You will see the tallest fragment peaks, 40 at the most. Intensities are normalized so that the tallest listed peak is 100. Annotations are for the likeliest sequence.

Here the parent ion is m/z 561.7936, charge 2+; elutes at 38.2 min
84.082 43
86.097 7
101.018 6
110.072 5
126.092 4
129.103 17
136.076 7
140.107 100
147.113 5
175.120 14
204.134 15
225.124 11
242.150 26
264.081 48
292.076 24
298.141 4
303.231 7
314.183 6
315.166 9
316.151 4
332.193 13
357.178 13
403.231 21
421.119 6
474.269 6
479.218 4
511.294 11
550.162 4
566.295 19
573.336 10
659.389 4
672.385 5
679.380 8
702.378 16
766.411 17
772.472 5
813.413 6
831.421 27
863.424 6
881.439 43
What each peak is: 147.11 y1 +K | 204.13 y2 +G | 332.19 y3 +Q | 403.23 y4 +A | 566.30 y5 +Y | 679.38 y6 +L | 766.41 y7 +S | 881.44 y8 +D | 242.15 b2 +GK(+56.03) | 357.18 b3 +D | 129.10 y1-H2O | 314.18 y3-H2O | 315.17 y3-NH3 | 863.42 y8-H2O | 225.12 b2-NH3 | 298.14 internal-DSL-H2O | 316.15 internal-DSL | 479.22 internal-DSLY | 84.08 imm K-NH3 | 86.10 imm L/I | 136.08 imm Y
Proposed peptide: GK(+56.03)DSLYAQGK
ID confidence: 0.90
Calculated monoisotopic mass: 1121.5717 Da
Error: +0.9 ppm
Intensity explained: 49%
Protein: Large ribosomal subunit protein eL42 (RPL36A, P83881)
Precursor neutral mass: 1121.573 Da
Order not shown by the fragments: G1-K2

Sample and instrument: This sample is of Homo sapiens origin. Sample details: strain: U2OS; material: cells (histone gel bands from total extract). Digestion: trypsin. Instrument and fragmentation method: Q Exactive HF, HCD.